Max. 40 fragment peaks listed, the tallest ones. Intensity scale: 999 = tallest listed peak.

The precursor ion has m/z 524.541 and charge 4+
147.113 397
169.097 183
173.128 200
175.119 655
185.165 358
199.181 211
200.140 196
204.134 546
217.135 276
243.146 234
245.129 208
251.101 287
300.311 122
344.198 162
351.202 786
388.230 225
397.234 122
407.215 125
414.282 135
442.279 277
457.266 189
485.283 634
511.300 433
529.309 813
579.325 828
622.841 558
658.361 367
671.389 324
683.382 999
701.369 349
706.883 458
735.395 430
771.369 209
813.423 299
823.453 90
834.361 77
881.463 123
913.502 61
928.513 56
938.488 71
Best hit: RVSVSPGPASPFVLPEGSRR
Confidence: confident, 99%
Elemental formula: C92H151N29O27
Calculated mass: 2094.1334 Da
Explained intensity: 56%
Backbone bonds with an ion: 10 of 19
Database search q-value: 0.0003
Protein match: tRNA pseudouridine synthase-like 1 (Pusl1, A2ADA5)
Location: 197-216
Labelled peaks: 683.382: b_7, 579.325: y_10^2, 529.309: b_5, 175.119: y_1, 622.841: y_11^2, 706.883: y_13^2, 511.300: b_5-H2O, 735.395: y_14^2, 658.361: y_12^2, 701.369: y_6, 442.279: b_4, 217.135: internal PF-CO, 245.129: internal PF, 457.266: y_8^2, 169.097: internal PA, 344.198: internal PFV, 414.282: a_4

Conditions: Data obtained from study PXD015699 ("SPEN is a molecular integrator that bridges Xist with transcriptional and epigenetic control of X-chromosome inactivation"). This sample is of Mus musculus origin. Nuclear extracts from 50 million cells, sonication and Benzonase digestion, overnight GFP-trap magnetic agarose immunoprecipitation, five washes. The sample: material: nuclear extract; extract: GFP-trap immunoprecipitate. Proteins were digested with trypsin. Instrument: Q Exactive HF-X (fragmentation by HCD).